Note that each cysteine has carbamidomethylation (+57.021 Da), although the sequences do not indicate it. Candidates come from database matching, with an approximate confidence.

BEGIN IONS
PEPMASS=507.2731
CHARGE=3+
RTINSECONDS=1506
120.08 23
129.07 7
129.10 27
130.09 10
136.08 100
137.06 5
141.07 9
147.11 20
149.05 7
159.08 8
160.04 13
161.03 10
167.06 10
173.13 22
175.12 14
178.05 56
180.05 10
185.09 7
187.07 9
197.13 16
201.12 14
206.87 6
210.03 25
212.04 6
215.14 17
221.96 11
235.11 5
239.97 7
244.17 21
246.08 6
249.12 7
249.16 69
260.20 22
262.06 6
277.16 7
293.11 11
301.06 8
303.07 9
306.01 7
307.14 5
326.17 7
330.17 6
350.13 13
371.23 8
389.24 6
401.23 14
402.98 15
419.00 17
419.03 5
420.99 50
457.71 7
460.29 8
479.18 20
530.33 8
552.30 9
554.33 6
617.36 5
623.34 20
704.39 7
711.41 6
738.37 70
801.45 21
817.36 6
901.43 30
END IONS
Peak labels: 129.10 (y1-H2O) | 120.08 (Imm-F) | 801.45 (y8) | 147.11 (y1) | 215.14 (a2) | 401.23 (y8++) | 130.09 (y1-NH3) | 530.33 (y5) | 326.17 (b3-H2O) | 704.39 (y7) | 617.36 (y6)
Ranking:
1. EITVEFPSSPGTKK | 0.90
Mods: none
Elemental formula: C68H110N16O23
Calculated monoisotopic mass: 1518.7930 Da
Mass error: +3.0 ppm
Share of listed intensity explained: 16%
Cleavages seen: 5 of 13
From protein: Zona pellucida sperm-binding protein 2 (ZP2, Q05996)
Position in protein: 59-72
Organism: Homo sapiens
Residues whose order the peaks leave open: E1-F6, P10-K13
Likely co-fragmented peptide: LYDAYELK (2+, m/z 507.76): 260.20 (y2) | 277.16 (b2) | 389.24 (y3) | 552.30 (y4) | 623.34 (y5) | 738.37 (y6) | 901.43 (y7)

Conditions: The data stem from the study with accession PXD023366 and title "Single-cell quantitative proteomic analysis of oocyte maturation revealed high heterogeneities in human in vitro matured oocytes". The sample was prepared from Homo sapiens. Conditions of this sample: material: oocyte (single cell); time: metaphase II; treatment: in vivo maturation. The peptides result from digestion with trypsin. Tandem mass spectra were obtained on Q Exactive HF by means of HCD fragmentation.